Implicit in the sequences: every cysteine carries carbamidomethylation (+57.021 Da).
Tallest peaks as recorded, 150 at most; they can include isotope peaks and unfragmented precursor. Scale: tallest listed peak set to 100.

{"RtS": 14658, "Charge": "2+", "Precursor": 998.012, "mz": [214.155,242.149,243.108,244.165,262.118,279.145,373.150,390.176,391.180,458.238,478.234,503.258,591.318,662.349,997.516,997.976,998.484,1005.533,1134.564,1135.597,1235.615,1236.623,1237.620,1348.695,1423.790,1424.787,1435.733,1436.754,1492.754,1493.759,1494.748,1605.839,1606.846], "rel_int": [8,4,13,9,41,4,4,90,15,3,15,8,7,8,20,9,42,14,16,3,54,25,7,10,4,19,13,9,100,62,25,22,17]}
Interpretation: FNQIGSLTETLEAIQ(deam)MAK
Estimated probability: 0.95
Formula: C87H143N21O30S
Intensity explained: 79%
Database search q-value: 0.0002
Protein's organism: Pseudomonas putida
Precursor neutral mass: 1994.009 Da
Annotated peaks: 1492.754: y14 | 390.176: b3 | 1493.759: y14 13C | 1235.615: y11 | 262.118: b2 | 1236.623: y11 13C | 1605.839: y15 | 1606.846: y15 13C | 1134.564: y10 | 478.234: y4 | 391.180: b3 13C | 1005.533: y9 | 243.108: int(NQ) | 1435.733: y13 | 1348.695: y12 | 662.349: y6 | 503.258: b4 | 214.155: int(QI-CO) | 1237.620: y11 13C2 | 591.318: y5 | 242.149: int(QI) | 373.150: b3-NH3

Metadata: Sample origin: Pseudomonas putida KT2440. Experimental condition: strain: PaW85 (KT2440 isogenic); material: whole cells; genotype: rluA deletion; medium: M9 glucose + casamino acids; time: mid-log phase. The peptides come from proteins digested with trypsin. The measurements were made on LTQ Orbitrap XL.